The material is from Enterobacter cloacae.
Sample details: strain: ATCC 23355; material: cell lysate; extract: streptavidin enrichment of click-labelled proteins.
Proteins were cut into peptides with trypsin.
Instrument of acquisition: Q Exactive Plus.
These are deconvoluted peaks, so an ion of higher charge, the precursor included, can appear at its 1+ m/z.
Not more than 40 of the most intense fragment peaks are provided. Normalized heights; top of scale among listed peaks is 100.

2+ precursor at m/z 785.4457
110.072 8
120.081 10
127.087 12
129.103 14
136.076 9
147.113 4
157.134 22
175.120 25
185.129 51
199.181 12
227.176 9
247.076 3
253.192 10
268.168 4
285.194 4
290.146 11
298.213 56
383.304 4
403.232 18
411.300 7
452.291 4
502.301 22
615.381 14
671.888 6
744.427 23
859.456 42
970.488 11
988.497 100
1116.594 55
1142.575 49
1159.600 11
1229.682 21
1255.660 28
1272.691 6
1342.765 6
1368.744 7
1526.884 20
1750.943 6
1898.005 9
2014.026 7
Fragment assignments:
m/z 988.50: y8
m/z 298.21: b3
m/z 185.13: b2
m/z 1142.58: y9-NH3
m/z 859.46: y7
m/z 1255.66: y10-NH3
m/z 175.12: y1
m/z 744.43: y6
m/z 502.30: y4
m/z 157.13: a2
m/z 403.23: y3
m/z 615.38: y5
m/z 199.18: LL-CO internal
m/z 1159.60: y9
m/z 290.15: y2
m/z 970.49: y8-H2O
m/z 227.18: LL internal
m/z 1368.74: y11-NH3
m/z 411.30: b4
m/z 1272.69: y10
m/z 285.19: LK(+43.01) internal
m/z 383.30: a4
Suggested sequence: ALLLK(+43.01)EDEIVIDR (0.90)
Share of listed intensity explained: 72%
Bonds covered: 11 of 12
Measured neutral mass: 1568.877 Da
Residues whose order the peaks leave open: A1-L2